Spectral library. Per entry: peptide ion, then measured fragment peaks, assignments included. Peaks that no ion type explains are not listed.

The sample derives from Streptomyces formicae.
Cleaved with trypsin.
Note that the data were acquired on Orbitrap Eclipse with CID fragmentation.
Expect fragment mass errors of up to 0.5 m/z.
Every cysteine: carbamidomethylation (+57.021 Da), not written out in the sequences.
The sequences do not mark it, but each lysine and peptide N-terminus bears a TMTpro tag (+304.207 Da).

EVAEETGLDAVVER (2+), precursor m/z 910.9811
434.22|0.35 "b1"
533.27|0.40 "b2"
573.29|0.92 "y5"
733.37|0.23 "b4"
858.41|0.67 "y8"
901.97|0.47 "parent-18^2"
959.56|0.33 "y9"
1088.55|0.25 "y10"
1217.55|0.28 "y11"
1248.60|1.00 "b9"
1288.65|0.50 "y12"
1387.71|0.59 "y13"
Estimated confidence: firm, 99%